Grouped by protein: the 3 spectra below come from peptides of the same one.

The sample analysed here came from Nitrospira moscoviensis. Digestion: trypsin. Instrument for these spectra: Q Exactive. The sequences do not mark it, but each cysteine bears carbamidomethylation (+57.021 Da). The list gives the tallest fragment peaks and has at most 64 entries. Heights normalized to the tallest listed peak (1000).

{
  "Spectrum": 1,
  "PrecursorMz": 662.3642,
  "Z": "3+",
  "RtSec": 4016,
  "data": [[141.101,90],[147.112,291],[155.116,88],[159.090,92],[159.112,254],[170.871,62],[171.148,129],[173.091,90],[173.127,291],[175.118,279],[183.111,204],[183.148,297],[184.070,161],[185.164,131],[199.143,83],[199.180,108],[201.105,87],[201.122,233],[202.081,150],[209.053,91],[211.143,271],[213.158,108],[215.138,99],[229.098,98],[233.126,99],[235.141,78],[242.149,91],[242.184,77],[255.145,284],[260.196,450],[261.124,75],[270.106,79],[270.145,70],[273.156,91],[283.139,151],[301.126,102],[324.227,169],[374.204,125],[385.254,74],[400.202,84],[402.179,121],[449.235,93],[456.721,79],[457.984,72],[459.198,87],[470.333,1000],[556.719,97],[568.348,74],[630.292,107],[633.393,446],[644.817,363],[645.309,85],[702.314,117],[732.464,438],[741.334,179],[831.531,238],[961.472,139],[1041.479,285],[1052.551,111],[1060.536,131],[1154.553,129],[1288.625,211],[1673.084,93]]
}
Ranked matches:
1) GGSVTYHGPGQIVVYPILK | 99%
Fragment assignments: y1 +K 147.112; y2 +L 260.196; y4 +PI 470.333; y5 +Y 633.393; y6 +V 732.464; y7 +V 831.531; b3 +GGS 202.081; b7 702.314; b11 1041.479; b12 +I 1154.553; y2-18 242.184; b3-18 184.070; b4-18 283.139; b8-18 741.334; internal PIL 324.227; internal YPI 374.204; internal TYH 402.179; internal TYHG 459.198

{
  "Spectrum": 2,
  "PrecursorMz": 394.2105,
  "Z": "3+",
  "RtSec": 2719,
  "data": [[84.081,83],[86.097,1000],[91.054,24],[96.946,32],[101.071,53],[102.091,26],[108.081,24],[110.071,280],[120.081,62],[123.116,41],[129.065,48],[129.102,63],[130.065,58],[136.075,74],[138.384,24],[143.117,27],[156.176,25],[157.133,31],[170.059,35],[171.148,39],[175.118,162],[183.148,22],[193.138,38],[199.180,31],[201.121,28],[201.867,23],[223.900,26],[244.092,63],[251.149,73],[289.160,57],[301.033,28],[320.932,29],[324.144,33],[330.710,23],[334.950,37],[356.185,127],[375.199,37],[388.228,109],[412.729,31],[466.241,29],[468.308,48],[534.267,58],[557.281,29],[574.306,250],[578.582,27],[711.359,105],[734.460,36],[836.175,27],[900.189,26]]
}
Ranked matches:
1) LGADLHWVNR | 99%
Fragment assignments: y1 +R 175.118; y2 +N 289.160; y3 +V 388.228; y4 +W 574.306; y5 +H 711.359; y5^2 356.185; y6^2 +L 412.729; y9^2 +GAD 534.267; y4-17 557.281; a2 143.117; internal GA-28 101.071; internal GA 129.065; internal GAD 244.092; internal LH 251.149; internal HW 324.144; Imm-L/I 86.097; Imm-H 110.071

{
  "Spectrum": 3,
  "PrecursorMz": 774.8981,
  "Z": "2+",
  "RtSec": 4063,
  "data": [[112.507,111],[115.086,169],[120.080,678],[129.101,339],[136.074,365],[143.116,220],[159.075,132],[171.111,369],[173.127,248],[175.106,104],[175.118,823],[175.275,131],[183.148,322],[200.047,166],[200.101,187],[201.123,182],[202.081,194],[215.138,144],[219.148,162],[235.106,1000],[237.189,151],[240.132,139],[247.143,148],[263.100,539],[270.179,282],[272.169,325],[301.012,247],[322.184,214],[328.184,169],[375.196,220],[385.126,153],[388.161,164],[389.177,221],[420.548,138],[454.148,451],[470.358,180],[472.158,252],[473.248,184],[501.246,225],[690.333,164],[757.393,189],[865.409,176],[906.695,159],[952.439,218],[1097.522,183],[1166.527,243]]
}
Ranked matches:
1) AVVLDVSSETFEPR | 99%
Fragment assignments: y1 +R 175.118; y2 +P 272.169; y7 865.409; y8 +S 952.439; y10 +DV 1166.527; b2 +AV 171.111; b3 +V 270.179; a2 143.116; internal VLD 328.184; Imm-F 120.080

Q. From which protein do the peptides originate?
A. Octanoyltransferase (lipB, A0A0K2G775).

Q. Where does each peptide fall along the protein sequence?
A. AVVLDVSSETFEPR (6-19), LGADLHWVNR (88-97), GGSVTYHGPGQIVVYPILK (98-116).

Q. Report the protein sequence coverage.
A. 43 of its 252 residues (17%).